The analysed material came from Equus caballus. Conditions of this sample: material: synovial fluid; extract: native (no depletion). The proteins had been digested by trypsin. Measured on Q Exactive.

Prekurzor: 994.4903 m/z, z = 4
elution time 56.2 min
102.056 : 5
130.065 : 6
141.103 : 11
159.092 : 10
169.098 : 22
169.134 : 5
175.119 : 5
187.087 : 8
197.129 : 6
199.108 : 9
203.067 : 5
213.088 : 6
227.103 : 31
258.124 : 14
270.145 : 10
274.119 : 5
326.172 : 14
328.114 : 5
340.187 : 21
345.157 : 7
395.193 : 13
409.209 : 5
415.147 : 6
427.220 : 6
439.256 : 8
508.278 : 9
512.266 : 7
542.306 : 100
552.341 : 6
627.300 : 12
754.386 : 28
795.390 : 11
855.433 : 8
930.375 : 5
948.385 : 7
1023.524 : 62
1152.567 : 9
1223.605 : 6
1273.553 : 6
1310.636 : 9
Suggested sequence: AWSWSGDSAPVELLLSDETLPAPELSAEPATPDPAAGAR [0.90]
Mods: none
Elemental formula: C176H268N44O61
Calculated mass: 3973.9222 Da
Share of listed intensity explained: 92%
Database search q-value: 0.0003
Protein: Alpha-1-B glycoprotein (A1BG, F6VJR6)
Species: Equus caballus
Measured neutral mass: 3973.932 Da
Annotated peaks:
102.056 : 5 immonium E
130.065 : 6 unassigned
141.103 : 11 int. AP-CO
159.092 : 10 immonium W
169.098 : 22 int. AP
169.134 : 5 int. PV-CO
175.119 : 5 y1
187.087 : 8 unassigned
197.129 : 6 int. PV
199.108 : 9 int. TP
203.067 : 5 int. DS
213.088 : 6 int. PD
227.103 : 31 int. PE
258.124 : 14 b2
270.145 : 10 int. PAT
274.119 : 5 int. WS
326.172 : 14 int. PVE
328.114 : 5 unassigned
340.187 : 21 int. PEL
345.157 : 7 b3
395.193 : 13 int. PAPE
409.209 : 5 unassigned
415.147 : 6 unassigned
427.220 : 6 int. PELS
439.256 : 8 int. PVEL
508.278 : 9 int. PAPEL
512.266 : 7 y11^2+
542.306 : 100 y6
552.341 : 6 int. PVELL
627.300 : 12 int. PELSAE
754.386 : 28 y8
795.390 : 11 unassigned
855.433 : 8 y9
930.375 : 5 b9-H2O
948.385 : 7 b9
1023.524 : 62 y11
1152.567 : 9 y12
1223.605 : 6 y13
1273.553 : 6 b12
1310.636 : 9 y14